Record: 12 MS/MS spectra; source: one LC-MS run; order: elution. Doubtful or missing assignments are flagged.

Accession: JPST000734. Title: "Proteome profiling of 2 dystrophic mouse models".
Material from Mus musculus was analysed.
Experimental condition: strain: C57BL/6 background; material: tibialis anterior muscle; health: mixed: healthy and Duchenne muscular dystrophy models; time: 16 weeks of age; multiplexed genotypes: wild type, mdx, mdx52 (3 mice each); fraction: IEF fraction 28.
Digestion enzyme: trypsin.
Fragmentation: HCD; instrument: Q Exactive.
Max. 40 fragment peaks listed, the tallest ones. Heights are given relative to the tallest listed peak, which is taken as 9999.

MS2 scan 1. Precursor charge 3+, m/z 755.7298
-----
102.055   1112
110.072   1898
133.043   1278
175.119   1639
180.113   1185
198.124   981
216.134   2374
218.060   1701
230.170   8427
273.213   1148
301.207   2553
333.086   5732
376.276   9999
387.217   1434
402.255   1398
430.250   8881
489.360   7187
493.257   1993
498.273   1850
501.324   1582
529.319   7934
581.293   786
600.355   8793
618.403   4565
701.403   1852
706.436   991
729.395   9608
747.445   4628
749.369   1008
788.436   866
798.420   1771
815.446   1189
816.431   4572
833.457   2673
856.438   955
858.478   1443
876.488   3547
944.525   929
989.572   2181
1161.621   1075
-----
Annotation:
376.28  y1
489.36  y2
618.40  y3
747.45  y4
876.49  y5
989.57  y6
1161.62  y8
944.53  b7
581.29  b9++
858.48  y5-H2O
333.09  C[+57.0215]GD internal
102.06  immonium E
133.04  immonium C(cam)
230.17  tag ion
Peptide candidates:
* AEVAESK[+229.1629]C[+57.0215]GDLEEELK[+229.1629], probability 0.99
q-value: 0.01; Protein match: Tropomyosin beta chain (Tpm2, P58774)

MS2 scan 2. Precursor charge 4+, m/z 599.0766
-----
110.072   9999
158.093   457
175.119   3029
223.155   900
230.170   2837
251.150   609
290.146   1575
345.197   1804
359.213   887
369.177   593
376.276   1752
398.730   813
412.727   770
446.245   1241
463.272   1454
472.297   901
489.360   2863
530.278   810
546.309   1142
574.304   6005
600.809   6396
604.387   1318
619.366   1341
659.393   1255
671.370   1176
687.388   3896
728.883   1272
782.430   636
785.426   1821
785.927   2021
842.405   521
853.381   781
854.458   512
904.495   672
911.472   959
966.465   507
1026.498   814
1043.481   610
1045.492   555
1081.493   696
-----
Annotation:
376.28  y1
489.36  y2
604.39  y3
904.50  y6
671.37  y10++
728.88  y11++
785.43  y12++
345.20  b1
446.25  b2
574.30  b3
687.39  b4
412.73  b5++
546.31  a3
659.39  a4
223.16  LH-CO internal
251.15  LH internal
110.07  immonium H
230.17  tag ion
785.93  y12++ isotope
Peptide candidates:
* [+229.1629]-DTQLHLDD[-18.0106]ALRGQDDLK[+229.1629], probability 0.70
* [+229.1629]-DTQLHLDDALRGQD[-18.0106]DLK[+229.1629], probability 0.05
* [+229.1629]-DTQLHLD[-18.0106]DALRGQDDLK[+229.1629], probability 0.05
Protein match: Myosin-4 (Myh4, Q5SX39)

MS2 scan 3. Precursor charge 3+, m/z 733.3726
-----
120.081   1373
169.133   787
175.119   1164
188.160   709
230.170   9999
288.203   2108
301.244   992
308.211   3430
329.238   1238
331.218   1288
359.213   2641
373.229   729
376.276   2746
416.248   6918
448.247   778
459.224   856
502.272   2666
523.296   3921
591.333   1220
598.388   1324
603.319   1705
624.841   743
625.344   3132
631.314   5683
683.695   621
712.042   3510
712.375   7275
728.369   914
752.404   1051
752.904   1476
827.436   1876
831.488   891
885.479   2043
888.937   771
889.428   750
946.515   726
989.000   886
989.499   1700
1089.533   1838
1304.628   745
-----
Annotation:
376.28  y1
448.25  y5++
359.21  b1
502.27  b2
631.31  b3
728.37  b4
827.44  b5
1089.53  b7
831.49  y5-CH4SO
416.25  y5-CH4SO++
946.52  y6-CH4SO
331.22  a1
603.32  a3
712.04  p-CH4SO+++
459.22  PVFD internal
120.08  immonium F
230.17  tag ion
712.38  p-CH4SO+++ isotope
Peptide candidates:
* [+229.1629]-EE[+14.0157]EPVFDVDSEM[+15.9949]RK[+229.1629], probability 0.55
* [+229.1629]-E[+14.0157]EEPVFDVDSEM[+15.9949]RK[+229.1629], probability 0.30
Protein match: Titin (Ttn, A2ASS6)

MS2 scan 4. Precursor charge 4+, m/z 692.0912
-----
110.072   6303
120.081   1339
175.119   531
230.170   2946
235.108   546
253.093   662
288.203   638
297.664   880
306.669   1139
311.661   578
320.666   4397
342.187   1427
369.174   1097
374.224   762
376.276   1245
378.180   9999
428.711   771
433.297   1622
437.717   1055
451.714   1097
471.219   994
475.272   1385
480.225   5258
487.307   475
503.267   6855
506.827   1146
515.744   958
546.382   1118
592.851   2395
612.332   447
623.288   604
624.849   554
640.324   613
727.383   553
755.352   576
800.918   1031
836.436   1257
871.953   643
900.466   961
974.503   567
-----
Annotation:
376.28  y1
433.30  y2
546.38  y3
624.85  y9++
374.22  b2
503.27  b3
640.32  b4
320.67  b4++
755.35  b5
378.18  b5++
451.71  b6++
480.23  b7++
515.74  b8++
592.85  y9-CH4SO++
311.66  b4-H2O++
369.17  b5-H2O++
471.22  b7-H2O++
475.27  a3
612.33  a4
253.09  HD internal
110.07  immonium H
120.08  immonium F
230.17  tag ion
Peptide candidates:
* [+229.1629]-SGEHDFGAAFDGD[-18.0106]GDRNM[+15.9949]ILGK[+229.1629], probability 0.40
* [+229.1629]-SGEHDFGAAFD[-18.0106]GDGDRNM[+15.9949]ILGK[+229.1629], probability 0.40
Protein match: Phosphoglucomutase-1 (Pgm1, Q9D0F9)

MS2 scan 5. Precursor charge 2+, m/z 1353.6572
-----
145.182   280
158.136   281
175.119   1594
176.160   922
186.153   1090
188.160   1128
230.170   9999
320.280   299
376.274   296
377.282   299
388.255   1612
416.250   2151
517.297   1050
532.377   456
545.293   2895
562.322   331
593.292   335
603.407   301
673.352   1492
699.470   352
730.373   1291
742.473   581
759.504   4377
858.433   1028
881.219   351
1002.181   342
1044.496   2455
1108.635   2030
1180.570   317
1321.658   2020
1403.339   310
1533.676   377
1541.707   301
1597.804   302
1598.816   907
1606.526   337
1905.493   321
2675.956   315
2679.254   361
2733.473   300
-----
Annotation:
175.12  y1
532.38  y2
759.50  y4
1108.64  y7
416.25  b1
545.29  b2
673.35  b3
730.37  b4
858.43  b5
1044.50  b7
742.47  y4-NH3
1533.68  b12-CH4SO
388.26  a1
517.30  a2
230.17  tag ion
Peptide candidates:
* [+229.1629]-WEQGQADYM[+15.9949]GADSFDNIK[+229.1629]R with an M+1 precursor, probability 0.99
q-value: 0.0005; Protein match: Glycogenin-1 (Gyg1, Q9R062)

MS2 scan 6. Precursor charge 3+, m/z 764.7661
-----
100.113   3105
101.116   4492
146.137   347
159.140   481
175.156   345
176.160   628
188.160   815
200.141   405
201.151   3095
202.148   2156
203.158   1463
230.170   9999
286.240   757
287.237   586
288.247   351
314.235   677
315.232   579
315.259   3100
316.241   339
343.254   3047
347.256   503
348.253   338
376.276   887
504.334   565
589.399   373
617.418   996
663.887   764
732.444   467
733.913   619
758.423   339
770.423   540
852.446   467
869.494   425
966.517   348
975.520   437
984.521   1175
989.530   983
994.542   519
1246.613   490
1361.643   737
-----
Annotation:
376.28  y1
504.33  y2
617.42  y3
732.44  y4
994.54  y6
975.52  y13++
343.25  b1
966.52  y13-H2O++
315.26  a1
770.42  PEGEK[+229.1629] internal
230.17  tag ion
Peptide candidates:
* [+229.1629]-IPEGEK[+229.1629]ADFDDIQK[+229.1629], probability 0.40

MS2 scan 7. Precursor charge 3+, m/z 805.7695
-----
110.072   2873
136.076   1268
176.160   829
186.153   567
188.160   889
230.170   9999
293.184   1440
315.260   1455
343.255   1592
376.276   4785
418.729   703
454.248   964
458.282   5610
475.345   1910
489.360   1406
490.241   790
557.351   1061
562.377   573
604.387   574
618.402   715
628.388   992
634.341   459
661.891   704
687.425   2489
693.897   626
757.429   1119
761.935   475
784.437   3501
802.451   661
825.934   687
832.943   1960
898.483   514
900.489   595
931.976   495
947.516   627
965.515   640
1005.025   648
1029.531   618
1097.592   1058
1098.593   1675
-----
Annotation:
376.28  y1
475.35  y2
604.39  y3
343.26  b1
458.28  b2
557.35  b3
628.39  b4
757.43  b5
900.49  b6
1029.53  b7
693.90  b8++
832.94  b10++
687.43  y4-CH4SO
802.45  y5-CH4SO
965.52  y6-CH4SO
315.26  a1
784.44  p-CH4SO+++
136.08  immonium Y
230.17  tag ion
Peptide candidates:
* [+229.1629]-IDVAEE[+14.0157]EK[+229.1629]YDM[+15.9949]EVK[+229.1629], probability 0.85
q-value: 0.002; Protein match: Troponin I, fast skeletal muscle (Tnni2, P13412)

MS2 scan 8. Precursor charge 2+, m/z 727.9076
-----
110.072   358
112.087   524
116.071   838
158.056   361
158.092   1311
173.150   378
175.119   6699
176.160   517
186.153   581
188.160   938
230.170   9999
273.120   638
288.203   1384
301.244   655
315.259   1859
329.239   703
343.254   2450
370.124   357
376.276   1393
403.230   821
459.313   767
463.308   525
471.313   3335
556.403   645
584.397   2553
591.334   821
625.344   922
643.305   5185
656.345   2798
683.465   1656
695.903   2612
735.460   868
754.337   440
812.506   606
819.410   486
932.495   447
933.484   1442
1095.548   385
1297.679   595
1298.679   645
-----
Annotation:
175.12  y1
403.23  y3
643.31  y5
343.25  b1
471.31  b2
584.40  b3
683.47  b4
812.51  b5
158.09  y1-NH3
273.12  y2-NH3
754.34  y6-H2O
315.26  a1
556.40  a3
370.12  EE[-18.0106]E internal
112.09  immonium R-NH3
230.17  tag ion
Peptide candidates:
* [+229.1629]-IQLVEE[-18.0106]ELDR, probability 0.45
* [+229.1629]-IQLVEEE[-18.0106]LDR, probability 0.45

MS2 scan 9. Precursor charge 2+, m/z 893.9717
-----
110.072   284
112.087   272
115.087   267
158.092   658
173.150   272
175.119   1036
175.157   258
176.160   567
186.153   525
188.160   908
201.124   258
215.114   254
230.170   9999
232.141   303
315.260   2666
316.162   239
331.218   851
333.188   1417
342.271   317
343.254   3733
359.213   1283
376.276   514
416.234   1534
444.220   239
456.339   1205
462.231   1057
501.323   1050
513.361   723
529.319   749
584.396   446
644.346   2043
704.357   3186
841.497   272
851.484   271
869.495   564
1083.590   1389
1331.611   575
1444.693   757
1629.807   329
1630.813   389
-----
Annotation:
175.12  y1
232.14  y2
333.19  y3
462.23  y4
704.36  y6
1331.61  y13
1444.69  y14
343.25  b1
456.34  b2
513.36  b3
584.40  b4
869.50  b7
1083.59  b9
158.09  y1-NH3
215.11  y2-NH3
316.16  y3-NH3
444.22  y4-H2O
851.48  b7-H2O
315.26  a1
841.50  a7
112.09  immonium R-NH3
230.17  tag ion
Peptide candidates:
* [+229.1629]-ILGAD[-18.0106]TSVDLEETGR, probability 0.60
* [+229.1629]-ILGADTS[-18.0106]VDLEETGR, probability 0.20
* [+229.1629]-ILGADT[-18.0106]SVDLEETGR, probability 0.10
Protein match: ATP synthase F(1) complex subunit alpha, mitochondrial (Atp5f1a, Q03265)

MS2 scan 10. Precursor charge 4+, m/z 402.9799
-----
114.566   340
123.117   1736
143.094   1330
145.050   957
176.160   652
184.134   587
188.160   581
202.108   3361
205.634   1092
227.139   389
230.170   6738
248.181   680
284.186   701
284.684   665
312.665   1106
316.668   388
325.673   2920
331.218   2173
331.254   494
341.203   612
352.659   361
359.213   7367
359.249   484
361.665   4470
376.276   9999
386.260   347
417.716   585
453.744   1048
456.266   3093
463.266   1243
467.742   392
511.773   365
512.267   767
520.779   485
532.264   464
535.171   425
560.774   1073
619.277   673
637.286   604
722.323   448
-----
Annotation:
376.28  y1
520.78  y7++
359.21  b1
456.27  b2
722.32  b4
359.25  y1-NH3
511.77  y7-H2O++
512.27  y7-NH3++
331.22  a1
230.17  tag ion
Peptide candidates:
* [+229.1629]-EPIDIVEGIK[+229.1629] and a calcium ion in place of two protons (+37.947 Da), position not fixed by the fragments, probability 0.90
Protein match: Succinate--CoA ligase [ADP-forming] subunit beta, mitochondrial (Sucla2, Q9Z2I9)

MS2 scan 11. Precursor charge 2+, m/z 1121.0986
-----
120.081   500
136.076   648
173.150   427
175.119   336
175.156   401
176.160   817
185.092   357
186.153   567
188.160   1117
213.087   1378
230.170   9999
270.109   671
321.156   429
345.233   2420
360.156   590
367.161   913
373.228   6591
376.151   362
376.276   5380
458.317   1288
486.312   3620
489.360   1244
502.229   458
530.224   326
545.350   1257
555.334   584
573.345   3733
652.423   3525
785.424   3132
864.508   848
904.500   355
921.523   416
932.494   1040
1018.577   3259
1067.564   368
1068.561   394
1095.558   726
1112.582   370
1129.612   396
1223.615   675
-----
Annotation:
376.28  y1
489.36  y2
652.42  y3
864.51  y5
921.52  y6
1018.58  y7
373.23  b1
486.31  b2
573.35  b3
785.42  b5
932.49  b6
1095.56  b7
1223.62  b8
904.50  y6-NH3
1129.61  y8-NH3
555.33  b3-H2O
345.23  a1
458.32  a2
545.35  a3
1067.56  a7
1112.58  p-NH3++
185.09  SP internal
213.09  PD internal
270.11  GPD internal
360.16  PDF internal
367.16  PGPD internal
376.15  PDY internal
530.22  PGPDY internal
120.08  immonium F
136.08  immonium Y
230.17  tag ion
1068.56  a7 isotope
Peptide candidates:
* [+229.1629]-E[+14.0157]LSPDFYQPGPDYIK[+229.1629], probability 0.90
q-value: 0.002; Protein match: Junctophilin-1 (Jph1, Q9ET80)

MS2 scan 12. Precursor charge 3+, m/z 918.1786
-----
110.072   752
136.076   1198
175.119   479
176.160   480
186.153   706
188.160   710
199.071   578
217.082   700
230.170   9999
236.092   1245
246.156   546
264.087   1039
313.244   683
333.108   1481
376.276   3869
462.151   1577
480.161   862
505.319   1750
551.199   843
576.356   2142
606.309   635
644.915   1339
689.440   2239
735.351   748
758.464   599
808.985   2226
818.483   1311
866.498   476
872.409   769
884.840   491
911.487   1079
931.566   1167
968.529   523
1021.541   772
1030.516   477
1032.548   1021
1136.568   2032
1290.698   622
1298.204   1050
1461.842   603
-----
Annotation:
376.28  y1
505.32  y2
576.36  y3
689.44  y4
818.48  y5
931.57  y6
644.92  y7++
808.99  y10++
866.50  y11++
1021.54  b6
1136.57  b7
911.49  b11++
1032.55  b13++
199.07  SE-H2O internal
217.08  SE internal
136.08  immonium Y
230.17  tag ion
Peptide candidates:
* [+229.1629]-YSEALK[+100.0160]DAQEK[+229.1629]LELAEK[+229.1629], probability 0.85
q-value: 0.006